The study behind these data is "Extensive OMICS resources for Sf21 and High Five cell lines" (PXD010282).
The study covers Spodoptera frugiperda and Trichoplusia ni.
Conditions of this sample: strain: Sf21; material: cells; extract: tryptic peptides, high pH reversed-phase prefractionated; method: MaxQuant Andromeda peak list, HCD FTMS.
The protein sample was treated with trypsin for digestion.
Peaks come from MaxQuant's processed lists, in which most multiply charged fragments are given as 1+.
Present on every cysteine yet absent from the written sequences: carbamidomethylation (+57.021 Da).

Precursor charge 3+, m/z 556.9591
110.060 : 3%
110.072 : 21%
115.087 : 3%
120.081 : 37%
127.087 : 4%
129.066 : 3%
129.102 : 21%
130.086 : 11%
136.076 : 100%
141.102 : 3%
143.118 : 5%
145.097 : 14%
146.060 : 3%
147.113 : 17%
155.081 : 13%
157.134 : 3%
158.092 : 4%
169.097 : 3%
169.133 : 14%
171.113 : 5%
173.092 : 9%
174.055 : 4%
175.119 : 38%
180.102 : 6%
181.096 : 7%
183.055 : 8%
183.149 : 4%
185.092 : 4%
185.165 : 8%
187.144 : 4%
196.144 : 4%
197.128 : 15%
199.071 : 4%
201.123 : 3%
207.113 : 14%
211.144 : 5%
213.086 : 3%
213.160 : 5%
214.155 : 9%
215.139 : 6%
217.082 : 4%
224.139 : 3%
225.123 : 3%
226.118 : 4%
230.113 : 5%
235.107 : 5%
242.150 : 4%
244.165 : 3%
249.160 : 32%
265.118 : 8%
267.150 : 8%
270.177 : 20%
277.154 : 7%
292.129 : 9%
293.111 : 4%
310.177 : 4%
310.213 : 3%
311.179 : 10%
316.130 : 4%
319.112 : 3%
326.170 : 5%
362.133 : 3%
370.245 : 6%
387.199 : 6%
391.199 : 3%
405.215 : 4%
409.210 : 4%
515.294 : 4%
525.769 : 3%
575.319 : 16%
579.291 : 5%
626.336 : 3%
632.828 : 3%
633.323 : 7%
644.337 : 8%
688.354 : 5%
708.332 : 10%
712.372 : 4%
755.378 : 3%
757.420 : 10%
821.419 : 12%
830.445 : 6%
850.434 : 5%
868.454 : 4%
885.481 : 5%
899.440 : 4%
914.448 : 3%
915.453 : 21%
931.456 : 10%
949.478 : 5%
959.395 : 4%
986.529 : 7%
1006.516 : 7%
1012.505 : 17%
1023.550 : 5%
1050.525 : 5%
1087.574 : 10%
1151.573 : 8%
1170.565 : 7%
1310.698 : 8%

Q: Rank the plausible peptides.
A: LYQLTTQLEEM(ox)KR (0.99)

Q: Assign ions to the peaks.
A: {"136.076": "imm Y", "158.092": "y1-NH3", "175.119": "y1", "249.160": "a2", "277.154": "b2", "387.199": "b3-H2O", "405.215": "b3", "515.294": "y4-CH4SO", "525.769": "y8^2", "579.291": "y4", "632.828": "y10^2", "644.337": "y5-CH4SO", "688.354": "y11-NH3^2", "708.332": "y5", "757.420": "y6-CH4SO", "821.419": "y6", "830.445": "b7-H2O", "885.481": "y7-CH4SO", "931.456": "y7-H2O", "949.478": "y7", "986.529": "y8-CH4SO", "1050.525": "y8", "1087.574": "y9-CH4SO", "1151.573": "y9"}

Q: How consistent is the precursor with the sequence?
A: A theoretical m/z of 556.9590 puts the error at +0.1 ppm.

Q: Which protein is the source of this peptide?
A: Uncharacterized protein LOC118277064 (LOC118277064, A0A9R0EW87, Spodoptera frugiperda), residues 798 to 810; number of other genes with the same peptide: 2.

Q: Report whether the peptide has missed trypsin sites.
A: The chain stayed uncut after K12, which makes 1.